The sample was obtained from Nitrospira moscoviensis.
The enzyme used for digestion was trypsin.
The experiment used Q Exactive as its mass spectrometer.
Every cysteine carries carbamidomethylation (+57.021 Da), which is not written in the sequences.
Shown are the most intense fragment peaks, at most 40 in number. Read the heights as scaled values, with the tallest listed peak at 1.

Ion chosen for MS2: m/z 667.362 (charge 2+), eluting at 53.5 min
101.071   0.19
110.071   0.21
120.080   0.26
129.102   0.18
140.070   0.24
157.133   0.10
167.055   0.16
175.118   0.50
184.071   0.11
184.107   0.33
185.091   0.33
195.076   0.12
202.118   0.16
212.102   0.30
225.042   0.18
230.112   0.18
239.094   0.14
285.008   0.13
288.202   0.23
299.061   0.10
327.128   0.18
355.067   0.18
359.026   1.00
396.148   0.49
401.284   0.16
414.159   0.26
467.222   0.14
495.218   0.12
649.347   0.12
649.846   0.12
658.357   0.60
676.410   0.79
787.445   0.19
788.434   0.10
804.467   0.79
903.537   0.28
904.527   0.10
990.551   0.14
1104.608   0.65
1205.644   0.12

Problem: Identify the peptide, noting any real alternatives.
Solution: QTGGSVQGAFLLR (confidence 0.99)

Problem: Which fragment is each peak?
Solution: y1 175.118, y2 288.202, y3 401.284, y6 676.410, y7 804.467, y8 903.537, y11 1104.608, b2 230.112, y7-NH3 787.445, b2-H2O 212.102, b4-NH3 327.128, b5-NH3 414.159, a1 101.071, a2 202.118, precursor-H2O²⁺ 658.357, imm. F 120.080

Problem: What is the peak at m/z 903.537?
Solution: m/z 903.537 is identified as y8, representing the last 8 residues (VQGAFLLR), charge 1+.